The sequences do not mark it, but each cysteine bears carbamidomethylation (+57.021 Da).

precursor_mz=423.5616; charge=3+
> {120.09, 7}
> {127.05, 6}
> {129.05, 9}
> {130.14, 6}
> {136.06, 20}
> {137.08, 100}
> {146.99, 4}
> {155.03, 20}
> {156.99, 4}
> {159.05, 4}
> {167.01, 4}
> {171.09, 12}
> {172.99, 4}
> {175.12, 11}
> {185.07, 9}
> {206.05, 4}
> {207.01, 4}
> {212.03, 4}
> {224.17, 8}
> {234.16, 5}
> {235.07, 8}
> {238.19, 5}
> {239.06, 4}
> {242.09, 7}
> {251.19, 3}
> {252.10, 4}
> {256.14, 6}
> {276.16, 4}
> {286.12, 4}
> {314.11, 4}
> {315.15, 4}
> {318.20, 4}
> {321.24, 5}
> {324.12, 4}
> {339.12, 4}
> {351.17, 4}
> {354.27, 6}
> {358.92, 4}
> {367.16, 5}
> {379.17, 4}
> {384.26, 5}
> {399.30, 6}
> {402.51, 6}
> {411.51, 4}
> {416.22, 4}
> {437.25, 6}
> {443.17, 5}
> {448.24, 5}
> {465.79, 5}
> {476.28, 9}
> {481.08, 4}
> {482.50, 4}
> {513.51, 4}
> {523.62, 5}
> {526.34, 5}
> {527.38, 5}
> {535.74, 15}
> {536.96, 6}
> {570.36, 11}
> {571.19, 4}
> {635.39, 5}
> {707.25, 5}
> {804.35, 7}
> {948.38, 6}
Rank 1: SK[Label:13C(6)15N(2)]PGSPHWQTK[Label:13C(6)15N(2)]
Reliability: high, 99%
Other contenders: n/a
Modified residues: a heavy SILAC label on K2 and a heavy SILAC label on K11
Elemental formula: C44[13C]12H85N13[15N]4O16
Calculated monoisotopic mass: 1267.6644 Da
Precursor error: -1.1 ppm
Share of listed intensity explained: 40%
Bonds covered: 7 of 10
Source protein: Mediator of RNA polymerase II transcription subunit 17 (MED17, Q9NVC6)
Position in protein: 284-294
Taxon: Homo sapiens
Measured neutral mass: 1267.663 Da
Stretches of unproven order: S1-P3, G4-S5
Explained peaks: 155.03: y1, 256.14: y2, 129.05: y2 2+, 384.26: y3, 570.36: y4, 707.25: y5, 354.27: y5 2+, 804.35: y6, 948.38: y8, 321.24: b3, 137.08: y1-H2O, 206.05: b2-H2O, 159.05: imm W, 571.19: y4 iso1

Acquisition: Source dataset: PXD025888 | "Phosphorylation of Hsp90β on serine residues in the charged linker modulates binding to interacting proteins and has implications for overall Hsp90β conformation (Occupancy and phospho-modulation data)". This one is from Homo sapiens. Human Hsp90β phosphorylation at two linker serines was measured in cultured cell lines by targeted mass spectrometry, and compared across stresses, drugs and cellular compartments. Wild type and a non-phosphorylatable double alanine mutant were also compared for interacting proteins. Instrument = Orbitrap Fusion. Fragment masses are of low resolution, good to about 0.5 m/z.